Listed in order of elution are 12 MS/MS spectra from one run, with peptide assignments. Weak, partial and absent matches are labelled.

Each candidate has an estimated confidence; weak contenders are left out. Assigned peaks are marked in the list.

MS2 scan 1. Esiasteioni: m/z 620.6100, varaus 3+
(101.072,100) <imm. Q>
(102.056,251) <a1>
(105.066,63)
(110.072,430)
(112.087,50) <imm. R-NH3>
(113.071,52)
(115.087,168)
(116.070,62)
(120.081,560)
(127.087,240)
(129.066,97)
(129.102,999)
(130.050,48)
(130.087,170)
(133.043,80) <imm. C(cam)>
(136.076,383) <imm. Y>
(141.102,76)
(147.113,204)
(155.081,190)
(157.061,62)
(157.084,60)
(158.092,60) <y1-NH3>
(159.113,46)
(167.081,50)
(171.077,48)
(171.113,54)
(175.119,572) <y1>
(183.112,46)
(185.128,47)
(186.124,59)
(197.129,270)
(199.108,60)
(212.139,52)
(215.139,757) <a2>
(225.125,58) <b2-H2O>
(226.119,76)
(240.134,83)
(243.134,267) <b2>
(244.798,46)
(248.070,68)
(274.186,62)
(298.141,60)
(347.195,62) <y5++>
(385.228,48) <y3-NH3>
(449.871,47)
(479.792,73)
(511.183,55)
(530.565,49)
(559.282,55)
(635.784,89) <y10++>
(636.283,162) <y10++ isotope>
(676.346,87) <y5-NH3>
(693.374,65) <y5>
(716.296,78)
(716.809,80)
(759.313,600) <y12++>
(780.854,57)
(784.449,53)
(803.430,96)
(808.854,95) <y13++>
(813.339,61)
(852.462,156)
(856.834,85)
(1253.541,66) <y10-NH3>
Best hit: ELVSC(cam)SNC(cam)TDYQARR as its M+1 isotope - highly likely, 90%
Taxon: Homo sapiens

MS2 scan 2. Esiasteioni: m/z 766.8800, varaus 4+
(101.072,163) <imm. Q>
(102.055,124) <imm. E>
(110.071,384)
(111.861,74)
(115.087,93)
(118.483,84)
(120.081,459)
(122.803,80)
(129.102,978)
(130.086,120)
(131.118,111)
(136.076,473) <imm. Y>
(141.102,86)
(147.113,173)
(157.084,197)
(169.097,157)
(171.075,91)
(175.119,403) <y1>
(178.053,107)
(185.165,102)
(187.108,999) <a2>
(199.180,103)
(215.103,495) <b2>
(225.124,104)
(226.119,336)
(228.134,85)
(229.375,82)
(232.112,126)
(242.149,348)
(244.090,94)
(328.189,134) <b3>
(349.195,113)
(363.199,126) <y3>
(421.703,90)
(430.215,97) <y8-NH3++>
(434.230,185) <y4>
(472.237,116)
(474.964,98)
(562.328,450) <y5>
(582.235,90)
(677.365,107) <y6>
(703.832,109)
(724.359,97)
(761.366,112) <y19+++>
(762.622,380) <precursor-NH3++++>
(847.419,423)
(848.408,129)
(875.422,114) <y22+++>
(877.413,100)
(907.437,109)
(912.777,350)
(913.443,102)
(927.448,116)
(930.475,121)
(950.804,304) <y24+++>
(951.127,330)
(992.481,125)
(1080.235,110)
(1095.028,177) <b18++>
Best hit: DVLLQVDDERRN(deam)AEQYKDQADKASTR - less likely, 35% or DVLLQ(deam)VDDERRNAEQYKDQADKASTR - less likely, 20% or DVLLQVDDERRNAEQ(deam)YKDQADKASTR - less likely, 20% or DVLLQVDDERRNAEQYKDQ(deam)ADKASTR - less likely, 10%
Taxon: Homo sapiens

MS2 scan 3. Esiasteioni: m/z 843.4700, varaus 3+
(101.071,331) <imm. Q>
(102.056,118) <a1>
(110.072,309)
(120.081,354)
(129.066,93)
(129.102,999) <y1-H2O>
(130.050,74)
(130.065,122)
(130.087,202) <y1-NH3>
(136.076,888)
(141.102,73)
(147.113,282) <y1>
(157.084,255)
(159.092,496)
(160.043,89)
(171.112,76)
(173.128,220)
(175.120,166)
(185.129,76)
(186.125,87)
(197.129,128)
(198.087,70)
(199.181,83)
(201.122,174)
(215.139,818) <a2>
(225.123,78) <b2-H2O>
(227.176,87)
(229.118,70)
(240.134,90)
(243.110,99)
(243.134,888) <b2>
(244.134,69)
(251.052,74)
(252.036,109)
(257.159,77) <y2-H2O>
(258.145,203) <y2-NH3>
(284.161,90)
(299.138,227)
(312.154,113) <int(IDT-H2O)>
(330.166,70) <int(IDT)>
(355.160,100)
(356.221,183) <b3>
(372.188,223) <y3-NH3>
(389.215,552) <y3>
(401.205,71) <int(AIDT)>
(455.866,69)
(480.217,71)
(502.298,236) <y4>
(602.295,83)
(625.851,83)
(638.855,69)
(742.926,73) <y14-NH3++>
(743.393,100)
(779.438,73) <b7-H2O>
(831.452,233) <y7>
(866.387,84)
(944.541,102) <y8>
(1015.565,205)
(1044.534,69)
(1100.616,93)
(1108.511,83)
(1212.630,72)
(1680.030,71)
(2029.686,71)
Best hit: ELIIGDRQ(deam)TGKTSIAIDTIINQK - more likely than not, 75% or ELIIGDRQTGKTSIAIDTIINQK as its M+1 isotope - less likely, 15%
Taxon: Homo sapiens

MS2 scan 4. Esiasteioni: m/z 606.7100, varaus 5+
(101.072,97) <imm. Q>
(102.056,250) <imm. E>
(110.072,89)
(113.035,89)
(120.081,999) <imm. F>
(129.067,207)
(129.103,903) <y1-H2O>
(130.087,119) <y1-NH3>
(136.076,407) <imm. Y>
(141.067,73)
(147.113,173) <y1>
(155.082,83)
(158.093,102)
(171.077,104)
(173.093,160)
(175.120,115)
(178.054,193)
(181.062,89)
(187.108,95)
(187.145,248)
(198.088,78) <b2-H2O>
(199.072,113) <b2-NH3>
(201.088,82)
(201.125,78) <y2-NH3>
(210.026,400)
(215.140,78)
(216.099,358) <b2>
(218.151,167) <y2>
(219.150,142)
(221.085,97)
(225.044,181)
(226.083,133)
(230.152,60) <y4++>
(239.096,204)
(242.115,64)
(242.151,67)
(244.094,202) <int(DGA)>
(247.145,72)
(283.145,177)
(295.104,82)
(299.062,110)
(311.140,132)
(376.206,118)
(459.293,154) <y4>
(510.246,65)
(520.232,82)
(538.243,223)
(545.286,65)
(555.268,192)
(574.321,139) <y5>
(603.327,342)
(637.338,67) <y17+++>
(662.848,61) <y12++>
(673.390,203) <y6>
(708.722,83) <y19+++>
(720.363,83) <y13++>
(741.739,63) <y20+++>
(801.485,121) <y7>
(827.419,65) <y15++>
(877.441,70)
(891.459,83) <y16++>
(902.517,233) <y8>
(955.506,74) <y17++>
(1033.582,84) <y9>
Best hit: TNAEN(deam)EFVTIKKDVDGAYMTKVDLQAK - more likely than not, 75% or TNAENEFVTIKKDVDGAYMTKVDLQAK as its M+1 isotope - less likely, 25%
Taxon: Homo sapiens

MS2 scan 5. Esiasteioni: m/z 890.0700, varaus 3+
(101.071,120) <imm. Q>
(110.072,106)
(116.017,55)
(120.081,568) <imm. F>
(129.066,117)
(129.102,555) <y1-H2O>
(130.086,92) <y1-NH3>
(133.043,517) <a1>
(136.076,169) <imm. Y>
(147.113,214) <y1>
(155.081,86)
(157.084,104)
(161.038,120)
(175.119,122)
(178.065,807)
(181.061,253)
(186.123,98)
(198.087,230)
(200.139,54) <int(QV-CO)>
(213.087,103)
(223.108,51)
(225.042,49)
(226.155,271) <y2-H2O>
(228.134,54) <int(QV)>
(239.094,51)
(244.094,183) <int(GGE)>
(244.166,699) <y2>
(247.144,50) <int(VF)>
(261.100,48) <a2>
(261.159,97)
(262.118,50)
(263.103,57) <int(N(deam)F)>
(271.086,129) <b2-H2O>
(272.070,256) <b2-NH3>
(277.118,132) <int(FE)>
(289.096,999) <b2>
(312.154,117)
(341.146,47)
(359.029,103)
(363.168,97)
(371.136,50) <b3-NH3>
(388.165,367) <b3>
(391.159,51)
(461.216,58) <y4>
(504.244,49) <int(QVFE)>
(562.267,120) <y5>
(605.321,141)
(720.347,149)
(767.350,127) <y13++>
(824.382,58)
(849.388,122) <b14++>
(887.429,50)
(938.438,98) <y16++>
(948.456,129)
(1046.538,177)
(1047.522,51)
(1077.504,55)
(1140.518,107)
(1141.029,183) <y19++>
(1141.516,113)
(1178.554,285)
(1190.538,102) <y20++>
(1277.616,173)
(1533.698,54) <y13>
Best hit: C(cam)QVFEETQIGGERYN(deam)FFTGC(cam)PK - highly likely, 85%
Taxon: Homo sapiens

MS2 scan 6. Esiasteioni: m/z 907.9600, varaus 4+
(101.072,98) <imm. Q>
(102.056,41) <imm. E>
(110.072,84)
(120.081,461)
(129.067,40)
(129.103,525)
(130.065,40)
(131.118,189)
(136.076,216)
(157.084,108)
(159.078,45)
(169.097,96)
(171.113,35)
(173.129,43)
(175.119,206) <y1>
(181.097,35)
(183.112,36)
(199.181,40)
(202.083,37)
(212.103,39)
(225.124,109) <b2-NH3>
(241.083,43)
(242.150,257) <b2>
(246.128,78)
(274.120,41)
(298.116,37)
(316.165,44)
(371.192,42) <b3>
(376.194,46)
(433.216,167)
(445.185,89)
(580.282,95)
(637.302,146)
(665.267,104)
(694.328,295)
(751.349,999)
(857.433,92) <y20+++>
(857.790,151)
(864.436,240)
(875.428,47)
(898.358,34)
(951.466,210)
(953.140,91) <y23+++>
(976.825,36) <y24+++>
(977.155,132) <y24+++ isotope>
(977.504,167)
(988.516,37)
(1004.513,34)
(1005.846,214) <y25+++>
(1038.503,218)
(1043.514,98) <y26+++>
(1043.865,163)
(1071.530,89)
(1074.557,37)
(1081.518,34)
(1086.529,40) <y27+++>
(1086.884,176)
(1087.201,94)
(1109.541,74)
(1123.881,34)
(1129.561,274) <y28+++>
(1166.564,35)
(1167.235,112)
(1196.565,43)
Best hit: LQEELSAATDRIC(cam)SLQEEQQQLREQNELIR as its M+1 isotope - highly likely, 85%
Taxon: Homo sapiens

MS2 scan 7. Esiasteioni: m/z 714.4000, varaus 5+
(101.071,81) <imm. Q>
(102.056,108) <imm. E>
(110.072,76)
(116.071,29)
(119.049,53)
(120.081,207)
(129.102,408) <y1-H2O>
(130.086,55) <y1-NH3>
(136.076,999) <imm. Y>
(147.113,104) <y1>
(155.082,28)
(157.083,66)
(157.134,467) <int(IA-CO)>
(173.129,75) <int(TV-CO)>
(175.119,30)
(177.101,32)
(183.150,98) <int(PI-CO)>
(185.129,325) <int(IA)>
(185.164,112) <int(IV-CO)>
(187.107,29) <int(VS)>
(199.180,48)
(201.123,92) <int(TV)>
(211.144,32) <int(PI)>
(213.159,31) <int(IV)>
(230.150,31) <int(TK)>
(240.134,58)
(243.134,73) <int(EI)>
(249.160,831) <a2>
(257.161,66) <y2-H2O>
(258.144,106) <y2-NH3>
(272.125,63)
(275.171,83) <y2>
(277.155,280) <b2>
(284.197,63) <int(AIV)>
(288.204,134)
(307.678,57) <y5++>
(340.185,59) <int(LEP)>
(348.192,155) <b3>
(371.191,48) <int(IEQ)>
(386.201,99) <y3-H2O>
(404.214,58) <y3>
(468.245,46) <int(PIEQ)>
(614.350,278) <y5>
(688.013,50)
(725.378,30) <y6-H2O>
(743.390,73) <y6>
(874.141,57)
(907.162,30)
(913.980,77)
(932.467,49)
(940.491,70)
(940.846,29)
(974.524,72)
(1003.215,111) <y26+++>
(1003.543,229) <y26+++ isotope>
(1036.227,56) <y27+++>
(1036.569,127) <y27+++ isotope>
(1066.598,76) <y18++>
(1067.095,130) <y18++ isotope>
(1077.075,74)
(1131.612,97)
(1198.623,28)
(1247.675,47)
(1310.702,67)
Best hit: YIAIVSTTVETKEPEKEIRPALELLEPIEQK as its M+1 isotope - highly likely, 90%
Taxon: Homo sapiens

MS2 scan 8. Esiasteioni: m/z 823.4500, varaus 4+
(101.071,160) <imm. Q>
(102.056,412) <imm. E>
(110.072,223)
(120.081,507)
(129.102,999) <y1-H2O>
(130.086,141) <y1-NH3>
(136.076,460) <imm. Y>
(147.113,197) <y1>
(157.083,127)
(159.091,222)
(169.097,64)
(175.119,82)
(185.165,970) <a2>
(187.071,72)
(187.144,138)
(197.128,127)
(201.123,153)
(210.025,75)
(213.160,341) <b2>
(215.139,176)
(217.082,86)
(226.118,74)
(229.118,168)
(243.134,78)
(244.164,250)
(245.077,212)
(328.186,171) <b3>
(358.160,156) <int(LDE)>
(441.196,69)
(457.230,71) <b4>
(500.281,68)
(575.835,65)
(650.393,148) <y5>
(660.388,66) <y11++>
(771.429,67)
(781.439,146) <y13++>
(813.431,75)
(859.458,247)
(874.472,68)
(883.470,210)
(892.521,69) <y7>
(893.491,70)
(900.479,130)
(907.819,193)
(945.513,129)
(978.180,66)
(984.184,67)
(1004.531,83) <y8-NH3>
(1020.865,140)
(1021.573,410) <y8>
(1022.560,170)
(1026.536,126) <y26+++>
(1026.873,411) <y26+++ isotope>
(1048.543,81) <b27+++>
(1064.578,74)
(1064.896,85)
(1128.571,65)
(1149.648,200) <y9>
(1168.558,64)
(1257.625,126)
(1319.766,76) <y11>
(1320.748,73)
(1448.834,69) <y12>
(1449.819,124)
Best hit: VLDELTLARTDLEMQIEGLKEELAYLRK as its M+1 isotope - highly likely, 90%
Taxon: Homo sapiens

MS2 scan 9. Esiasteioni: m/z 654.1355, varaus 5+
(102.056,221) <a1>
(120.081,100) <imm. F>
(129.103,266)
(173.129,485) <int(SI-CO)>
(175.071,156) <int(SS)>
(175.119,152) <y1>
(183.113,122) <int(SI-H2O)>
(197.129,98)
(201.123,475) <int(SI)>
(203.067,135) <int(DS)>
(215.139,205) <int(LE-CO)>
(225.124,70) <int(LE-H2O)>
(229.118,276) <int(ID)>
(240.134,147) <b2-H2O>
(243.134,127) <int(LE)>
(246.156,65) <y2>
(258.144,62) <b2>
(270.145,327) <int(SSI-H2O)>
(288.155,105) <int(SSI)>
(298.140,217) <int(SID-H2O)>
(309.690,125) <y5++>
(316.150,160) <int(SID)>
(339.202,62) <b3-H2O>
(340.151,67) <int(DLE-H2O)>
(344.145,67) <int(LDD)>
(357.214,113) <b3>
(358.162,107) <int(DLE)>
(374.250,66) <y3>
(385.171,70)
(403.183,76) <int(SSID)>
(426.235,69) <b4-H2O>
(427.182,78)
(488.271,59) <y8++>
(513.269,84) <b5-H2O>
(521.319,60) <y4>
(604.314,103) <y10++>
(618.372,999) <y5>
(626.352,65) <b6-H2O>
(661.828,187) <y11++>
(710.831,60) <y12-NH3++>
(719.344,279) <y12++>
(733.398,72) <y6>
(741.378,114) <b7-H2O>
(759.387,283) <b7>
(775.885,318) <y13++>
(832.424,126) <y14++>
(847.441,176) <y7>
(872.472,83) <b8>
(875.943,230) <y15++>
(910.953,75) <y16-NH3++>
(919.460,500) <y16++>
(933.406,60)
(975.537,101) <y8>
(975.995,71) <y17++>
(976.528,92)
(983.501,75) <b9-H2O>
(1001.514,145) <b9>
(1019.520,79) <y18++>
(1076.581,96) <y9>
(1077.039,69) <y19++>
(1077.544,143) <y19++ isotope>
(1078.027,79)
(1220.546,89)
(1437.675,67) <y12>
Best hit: EKVSSIDLEIDSLSSLLDDMTKNDPFKAR - almost certain, 99%
Taxon: Homo sapiens

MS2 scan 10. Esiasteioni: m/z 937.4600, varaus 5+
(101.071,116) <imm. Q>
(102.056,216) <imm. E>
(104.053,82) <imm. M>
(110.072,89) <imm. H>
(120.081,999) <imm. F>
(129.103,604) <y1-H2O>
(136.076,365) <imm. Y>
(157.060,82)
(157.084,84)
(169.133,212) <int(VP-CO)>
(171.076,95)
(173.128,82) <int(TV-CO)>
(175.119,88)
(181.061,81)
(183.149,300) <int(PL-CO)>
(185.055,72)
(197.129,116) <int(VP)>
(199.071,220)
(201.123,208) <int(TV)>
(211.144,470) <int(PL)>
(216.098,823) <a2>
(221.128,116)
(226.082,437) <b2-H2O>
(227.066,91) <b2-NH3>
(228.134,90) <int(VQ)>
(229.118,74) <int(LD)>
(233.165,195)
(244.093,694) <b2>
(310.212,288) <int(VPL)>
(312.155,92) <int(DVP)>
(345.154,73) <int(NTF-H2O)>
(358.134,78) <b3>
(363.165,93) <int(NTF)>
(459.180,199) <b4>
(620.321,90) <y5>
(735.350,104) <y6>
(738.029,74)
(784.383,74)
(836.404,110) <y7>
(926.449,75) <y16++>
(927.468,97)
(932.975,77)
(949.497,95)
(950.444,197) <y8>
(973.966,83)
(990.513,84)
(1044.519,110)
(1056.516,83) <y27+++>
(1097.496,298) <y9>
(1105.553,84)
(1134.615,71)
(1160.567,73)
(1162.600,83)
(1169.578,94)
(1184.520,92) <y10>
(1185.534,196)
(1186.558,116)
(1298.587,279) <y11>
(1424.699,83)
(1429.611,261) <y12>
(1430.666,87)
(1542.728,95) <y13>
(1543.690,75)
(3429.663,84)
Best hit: NENTFLDLTVQQIEHLN(deam)KTYNTDVPLVLMNSFNTDEDTKK - less likely, 25% or NENTFLDLTVQQIEHLNKTYN(deam)TDVPLVLMNSFNTDEDTKK - less likely, 25% or NENTFLDLTVQ(deam)QIEHLNKTYNTDVPLVLMNSFNTDEDTKK - less likely, 15% or NENTFLDLTVQQ(deam)IEHLNKTYNTDVPLVLMNSFNTDEDTKK - less likely, 15%

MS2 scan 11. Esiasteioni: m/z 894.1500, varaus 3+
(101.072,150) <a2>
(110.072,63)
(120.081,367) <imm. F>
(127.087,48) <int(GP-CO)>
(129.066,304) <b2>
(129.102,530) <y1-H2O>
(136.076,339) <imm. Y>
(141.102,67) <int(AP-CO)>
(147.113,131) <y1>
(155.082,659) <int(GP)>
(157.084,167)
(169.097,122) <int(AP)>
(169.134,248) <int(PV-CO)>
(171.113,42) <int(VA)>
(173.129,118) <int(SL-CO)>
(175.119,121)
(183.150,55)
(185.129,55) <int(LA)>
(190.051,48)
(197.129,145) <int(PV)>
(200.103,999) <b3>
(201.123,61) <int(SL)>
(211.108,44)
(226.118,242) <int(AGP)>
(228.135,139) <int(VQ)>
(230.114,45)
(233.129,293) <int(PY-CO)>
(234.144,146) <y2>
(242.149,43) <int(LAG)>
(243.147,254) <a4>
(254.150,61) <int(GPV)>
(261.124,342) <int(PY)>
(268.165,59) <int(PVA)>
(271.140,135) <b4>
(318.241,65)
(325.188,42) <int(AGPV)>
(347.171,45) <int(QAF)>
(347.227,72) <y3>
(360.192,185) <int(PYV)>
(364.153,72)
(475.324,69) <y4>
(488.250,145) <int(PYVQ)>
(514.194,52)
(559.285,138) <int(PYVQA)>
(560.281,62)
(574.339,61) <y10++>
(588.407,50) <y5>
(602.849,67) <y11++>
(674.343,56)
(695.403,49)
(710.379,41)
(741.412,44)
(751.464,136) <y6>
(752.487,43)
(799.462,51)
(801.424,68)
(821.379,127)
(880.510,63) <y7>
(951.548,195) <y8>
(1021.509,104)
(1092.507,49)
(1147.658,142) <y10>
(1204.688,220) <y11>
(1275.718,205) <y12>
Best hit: AGAAPYVQAFDSLLAGPVAEYLKISK as its M+1 isotope - more likely than not, 80% or AGAAPYVQ(deam)AFDSLLAGPVAEYLKISK - less likely, 10%
Taxon: Homo sapiens

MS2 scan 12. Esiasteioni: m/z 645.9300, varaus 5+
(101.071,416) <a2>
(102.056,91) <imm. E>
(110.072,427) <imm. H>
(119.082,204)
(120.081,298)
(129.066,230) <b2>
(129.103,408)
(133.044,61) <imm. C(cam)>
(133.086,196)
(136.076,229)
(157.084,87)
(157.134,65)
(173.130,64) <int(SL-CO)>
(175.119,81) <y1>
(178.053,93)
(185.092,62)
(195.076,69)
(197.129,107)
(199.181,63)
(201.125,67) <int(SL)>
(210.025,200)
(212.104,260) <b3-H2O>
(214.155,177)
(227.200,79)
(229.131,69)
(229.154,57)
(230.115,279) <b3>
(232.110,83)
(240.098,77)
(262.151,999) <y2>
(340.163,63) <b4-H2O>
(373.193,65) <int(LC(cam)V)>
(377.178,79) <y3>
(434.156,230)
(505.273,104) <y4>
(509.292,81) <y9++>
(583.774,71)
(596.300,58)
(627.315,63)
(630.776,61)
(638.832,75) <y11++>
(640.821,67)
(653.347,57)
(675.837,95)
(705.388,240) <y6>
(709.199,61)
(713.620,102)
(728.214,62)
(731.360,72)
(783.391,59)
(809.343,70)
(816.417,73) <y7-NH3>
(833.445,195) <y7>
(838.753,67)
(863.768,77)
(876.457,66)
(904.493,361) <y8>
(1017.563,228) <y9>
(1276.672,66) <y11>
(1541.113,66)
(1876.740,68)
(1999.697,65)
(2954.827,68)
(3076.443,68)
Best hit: GATQQ(deam)ILDEAERSLHDALC(cam)VLAQTVKDSR - about even, 55% or GATQQILDEAERSLHDALC(cam)VLAQTVKDSR as its M+1 isotope - less likely, 25% or GATQ(deam)QILDEAERSLHDALC(cam)VLAQTVKDSR - less likely, 5%
Taxon: Homo sapiens

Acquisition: The origin of the sample is Homo sapiens. Recorded for this sample: material: peripheral blood mononuclear cells; treatment: untreated control; extract: cytoplasmic proteins; method: LC-MS/MS, Q Exactive. For digestion, trypsin was used. Fragmentation by HCD.